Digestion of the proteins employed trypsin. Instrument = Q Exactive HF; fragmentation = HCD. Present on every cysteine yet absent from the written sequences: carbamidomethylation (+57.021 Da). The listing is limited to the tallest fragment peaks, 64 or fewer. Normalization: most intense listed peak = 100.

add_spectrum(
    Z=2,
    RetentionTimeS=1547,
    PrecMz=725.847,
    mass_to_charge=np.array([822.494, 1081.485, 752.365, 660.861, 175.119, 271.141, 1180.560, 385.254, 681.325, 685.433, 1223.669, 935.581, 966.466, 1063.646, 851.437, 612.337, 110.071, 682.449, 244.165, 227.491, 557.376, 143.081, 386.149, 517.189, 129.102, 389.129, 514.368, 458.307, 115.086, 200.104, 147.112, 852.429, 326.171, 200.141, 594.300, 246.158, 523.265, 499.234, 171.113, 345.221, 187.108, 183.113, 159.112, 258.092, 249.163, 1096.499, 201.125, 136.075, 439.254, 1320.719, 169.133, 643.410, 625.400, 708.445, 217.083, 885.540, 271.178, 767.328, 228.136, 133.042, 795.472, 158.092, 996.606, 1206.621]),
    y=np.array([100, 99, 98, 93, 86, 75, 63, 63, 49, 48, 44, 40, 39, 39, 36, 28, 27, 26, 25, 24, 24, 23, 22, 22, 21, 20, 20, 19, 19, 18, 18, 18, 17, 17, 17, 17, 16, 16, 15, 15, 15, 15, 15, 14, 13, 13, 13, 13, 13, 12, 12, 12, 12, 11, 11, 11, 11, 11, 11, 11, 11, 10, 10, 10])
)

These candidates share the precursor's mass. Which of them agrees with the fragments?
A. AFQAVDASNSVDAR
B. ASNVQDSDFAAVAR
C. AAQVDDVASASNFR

Candidate C. The number of matched b and y ions is 2 for A, 3 for B and 11 for C.

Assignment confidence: confident
Peaks accounted for:
115.086  a(2)+
143.081  b(2)+
158.092  y(1)-NH3+
175.119  y(1)+
271.141  b(3)+
523.265  y(4)+
594.300  y(5)+
681.325  y(6)+
752.365  y(7)+
851.437  y(8)+
966.466  y(9)+
1081.485  y(10)+
1180.560  y(11)+